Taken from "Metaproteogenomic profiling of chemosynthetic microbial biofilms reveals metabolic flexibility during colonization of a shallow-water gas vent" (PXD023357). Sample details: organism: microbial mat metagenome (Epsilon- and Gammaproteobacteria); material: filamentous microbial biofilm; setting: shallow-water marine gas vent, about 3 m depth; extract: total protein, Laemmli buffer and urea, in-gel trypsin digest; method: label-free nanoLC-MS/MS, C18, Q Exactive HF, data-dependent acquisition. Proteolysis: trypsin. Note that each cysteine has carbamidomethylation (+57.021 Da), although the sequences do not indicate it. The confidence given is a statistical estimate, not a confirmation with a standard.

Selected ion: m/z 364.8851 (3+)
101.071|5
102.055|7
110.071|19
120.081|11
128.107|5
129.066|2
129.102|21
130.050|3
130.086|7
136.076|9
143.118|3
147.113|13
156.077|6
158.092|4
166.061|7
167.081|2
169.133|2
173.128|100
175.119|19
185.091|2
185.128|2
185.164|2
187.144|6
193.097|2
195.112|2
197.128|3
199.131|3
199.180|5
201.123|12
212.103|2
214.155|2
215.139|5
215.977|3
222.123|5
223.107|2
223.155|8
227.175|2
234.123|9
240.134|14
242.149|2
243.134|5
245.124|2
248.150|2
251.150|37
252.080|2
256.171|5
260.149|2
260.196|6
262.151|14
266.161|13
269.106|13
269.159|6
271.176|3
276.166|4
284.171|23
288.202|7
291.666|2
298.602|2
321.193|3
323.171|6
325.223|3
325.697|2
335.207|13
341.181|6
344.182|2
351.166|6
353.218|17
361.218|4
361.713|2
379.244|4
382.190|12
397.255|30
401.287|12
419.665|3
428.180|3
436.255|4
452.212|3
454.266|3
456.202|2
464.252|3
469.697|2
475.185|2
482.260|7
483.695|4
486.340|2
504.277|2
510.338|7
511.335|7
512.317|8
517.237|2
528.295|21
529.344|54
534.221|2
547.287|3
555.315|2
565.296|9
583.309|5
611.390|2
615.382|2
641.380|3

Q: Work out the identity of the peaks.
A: y(1) +K 147.113, y(2) +H 284.171, y(3) +L 397.255, y(3)(2+) 199.131, y(4) +I 510.338, y(5) +T 611.390, b(2) +[Gln->pyro-Glu]-QK 240.134, b(3) +L 353.218, b(4) +E 482.260, b(5) +T 583.309, y(1)-H2O 129.102, y(1)-NH3 130.086, y(2)-H2O 266.161, y(3)-H2O 379.244, y(6)-H2O(2+) 361.713, b(2)-H2O 222.123, b(2)-NH3 223.107, b(3)-H2O 335.207, b(4)-H2O 464.252, b(5)-H2O 565.296, a(3) 325.223, a(4) 454.266, a(5) 555.315, internal-LET 344.182, imm Q 101.071, imm E 102.055, imm H 110.071

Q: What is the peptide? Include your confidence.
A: [Gln->pyro-Glu]-QKLETILHK
P(correct): 0.99
Competing matches: -

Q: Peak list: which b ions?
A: b2, b3, b4 and b5.